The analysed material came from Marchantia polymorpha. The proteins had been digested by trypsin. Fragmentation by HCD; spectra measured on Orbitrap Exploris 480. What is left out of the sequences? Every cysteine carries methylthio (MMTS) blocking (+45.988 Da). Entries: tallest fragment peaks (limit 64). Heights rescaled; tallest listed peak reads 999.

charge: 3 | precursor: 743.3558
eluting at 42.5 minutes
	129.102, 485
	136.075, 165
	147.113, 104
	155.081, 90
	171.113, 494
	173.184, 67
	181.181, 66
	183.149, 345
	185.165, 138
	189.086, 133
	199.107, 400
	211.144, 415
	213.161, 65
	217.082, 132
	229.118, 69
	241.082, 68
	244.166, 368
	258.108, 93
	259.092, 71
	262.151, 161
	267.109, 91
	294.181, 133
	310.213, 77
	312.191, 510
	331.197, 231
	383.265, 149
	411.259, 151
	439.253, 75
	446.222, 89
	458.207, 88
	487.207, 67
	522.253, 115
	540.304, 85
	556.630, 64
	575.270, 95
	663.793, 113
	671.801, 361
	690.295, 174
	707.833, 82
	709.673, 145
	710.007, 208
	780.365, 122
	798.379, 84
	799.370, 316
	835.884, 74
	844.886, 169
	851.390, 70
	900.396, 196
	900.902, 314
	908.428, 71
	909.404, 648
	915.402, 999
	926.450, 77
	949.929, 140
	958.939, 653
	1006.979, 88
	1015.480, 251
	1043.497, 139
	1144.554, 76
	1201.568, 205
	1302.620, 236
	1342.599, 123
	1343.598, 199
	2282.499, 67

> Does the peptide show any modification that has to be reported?
The answer is no.

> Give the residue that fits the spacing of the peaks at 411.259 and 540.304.
Gap of 129.045 observed, consistent with residue mass 129.043 for glutamate (E).

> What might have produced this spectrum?
1. TPLVEEEQTGTKPQDEDSPK (confidence 0.99)

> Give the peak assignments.
129.102,y1-H2O
147.113,y1
171.113,a2
183.149,int PL-CO
185.165,int LV-CO
199.107,b2
211.144,int PL
213.161,int LV
229.118,int VE
241.082,int EE-H2O
244.166,y2
258.108,int EQ
259.092,int EE
294.181,b3-H2O
310.213,int PLV
312.191,b3
331.197,y3
383.265,a4
411.259,b4
439.253,int PLVE
446.222,y4
458.207,y8^2
487.207,int VEEE
522.253,y9^2
540.304,b5
575.270,y5
690.295,y6
709.673,y19^3
710.007,y19^3 iso1
780.365,y14^2
798.379,b7
835.884,y15-H2O^2
844.886,y15^2
900.396,y16-H2O^2
900.902,y16-NH3^2
908.428,b8-H2O
909.404,y16^2
915.402,y8
926.450,b8
949.929,y17-H2O^2
958.939,y17^2
1006.979,y18-NH3^2
1015.480,y18^2
1043.497,y9
1144.554,y10
1201.568,y11
1302.620,y12